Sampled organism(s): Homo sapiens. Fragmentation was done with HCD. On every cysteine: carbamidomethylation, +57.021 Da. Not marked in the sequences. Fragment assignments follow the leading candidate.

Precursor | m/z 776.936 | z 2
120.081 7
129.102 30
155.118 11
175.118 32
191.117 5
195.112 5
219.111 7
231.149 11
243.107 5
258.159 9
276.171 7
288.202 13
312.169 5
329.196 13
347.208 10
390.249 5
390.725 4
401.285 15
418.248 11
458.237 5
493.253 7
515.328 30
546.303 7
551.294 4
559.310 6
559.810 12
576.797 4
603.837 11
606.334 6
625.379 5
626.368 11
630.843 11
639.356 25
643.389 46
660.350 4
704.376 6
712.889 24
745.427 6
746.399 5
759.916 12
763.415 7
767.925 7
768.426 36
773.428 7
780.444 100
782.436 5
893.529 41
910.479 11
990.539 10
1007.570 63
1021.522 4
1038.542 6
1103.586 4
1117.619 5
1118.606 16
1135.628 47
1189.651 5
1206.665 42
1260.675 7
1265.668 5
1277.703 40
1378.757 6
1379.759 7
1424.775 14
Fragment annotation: 175.12 is y1, 288.20 is y2, 401.29 is y3, 515.33 is y4, 643.39 is y5, 780.44 is y6, 390.73 is y6^2+, 893.53 is y7, 1007.57 is y8, 1135.63 is y9, 1206.67 is y10, 603.84 is y10^2+, 1277.70 is y11, 639.36 is y11^2+, 1424.78 is y12, 712.89 is y12^2+, 276.17 is b2, 347.21 is b3, 418.25 is b4, 546.30 is b5, 660.35 is b6, 773.43 is b7, 910.48 is b8, 1038.54 is b9, 576.80 is b10^2+, 1265.67 is b11, 1378.76 is b12, 763.42 is y6-17, 990.54 is y8-17, 1118.61 is y9-17, 559.81 is y9-17^2+, 1189.65 is y10-17, 1260.68 is y11-17, 630.84 is y11-17^2+, 704.38 is y12-17^2+, 258.16 is b2-18, 329.20 is b3-18, 1021.52 is b9-17, 390.25 is a4, 767.93 is parent-18^2+, 768.43 is parent-17^2+, 191.12 is internal-FA-28, 219.11 is internal-FA, 243.11 is internal-QN, 493.25 is internal-QNLH, 120.08 is immonium F, 1379.76 is b12 13C
Assignment: KFAAQNLHQNLIR (0.99)
PTMs: none
Chemical formula: C69H113N23O18
Source protein: Integrin-linked kinase-associated serine/threonine phosphatase 2C (ILKAP, Q9H0C8)
Taxon: Homo sapiens
Measured neutral mass: 1551.857 Da
Residues the ladder does not order: none